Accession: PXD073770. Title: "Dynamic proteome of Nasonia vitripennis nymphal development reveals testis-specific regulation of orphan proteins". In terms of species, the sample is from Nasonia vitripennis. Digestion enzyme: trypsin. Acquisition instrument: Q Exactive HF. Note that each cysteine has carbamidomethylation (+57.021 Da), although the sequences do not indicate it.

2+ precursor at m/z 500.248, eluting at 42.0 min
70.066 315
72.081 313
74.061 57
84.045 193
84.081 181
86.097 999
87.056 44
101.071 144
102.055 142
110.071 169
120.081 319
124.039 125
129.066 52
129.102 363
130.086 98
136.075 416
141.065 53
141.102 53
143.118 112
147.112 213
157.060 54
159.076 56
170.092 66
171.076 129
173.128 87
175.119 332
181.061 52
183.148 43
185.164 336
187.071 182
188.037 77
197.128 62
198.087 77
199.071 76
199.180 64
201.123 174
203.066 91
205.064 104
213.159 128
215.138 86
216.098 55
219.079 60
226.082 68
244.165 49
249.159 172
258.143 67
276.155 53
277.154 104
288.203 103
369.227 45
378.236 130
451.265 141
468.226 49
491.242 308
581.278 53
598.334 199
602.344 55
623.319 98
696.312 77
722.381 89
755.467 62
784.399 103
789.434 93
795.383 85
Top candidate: QSGEFYLR 0.99
Molecular formula: C45H66N12O14
Calculated mass: 998.4821 Da
Matched intensity: 40%
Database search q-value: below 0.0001
Protein match: Cullin-2 (100114184, A0A7M7Q3V9)
Protein positions: 219-226
Species: Nasonia vitripennis
Observed mass: 998.481 Da
Order not shown by the fragments: Q1-S2, G3-E4
Peak assignments:
70.066 315 ?
72.081 313 ?
74.061 57 ?
84.045 193 immonium E-H2O
84.081 181 ?
86.097 999 immonium L/I
87.056 44 ?
101.071 144 a1
102.055 142 immonium E
110.071 169 ?
120.081 319 immonium F
124.039 125 ?
129.066 52 ?
129.102 363 ?
130.086 98 ?
136.075 416 immonium Y
141.065 53 ?
141.102 53 ?
143.118 112 ?
147.112 213 ?
157.060 54 ?
159.076 56 ?
170.092 66 ?
171.076 129 ?
173.128 87 ?
175.119 332 y1
181.061 52 ?
183.148 43 ?
185.164 336 ?
187.071 182 ?
188.037 77 ?
197.128 62 ?
198.087 77 b2-H2O
199.071 76 b2-NH3
199.180 64 ?
201.123 174 ?
203.066 91 ?
205.064 104 ?
213.159 128 ?
215.138 86 ?
216.098 55 b2
219.079 60 ?
226.082 68 ?
244.165 49 ?
249.159 172 ?
258.143 67 ?
276.155 53 ?
277.154 104 ?
288.203 103 y2
369.227 45 ?
378.236 130 ?
451.265 141 y3
468.226 49 ?
491.242 308 parent-H2O++
581.278 53 ?
598.334 199 y4
602.344 55 ?
623.319 98 ?
696.312 77 ?
722.381 89 ?
755.467 62 ?
784.399 103 y6
789.434 93 ?
795.383 85 ?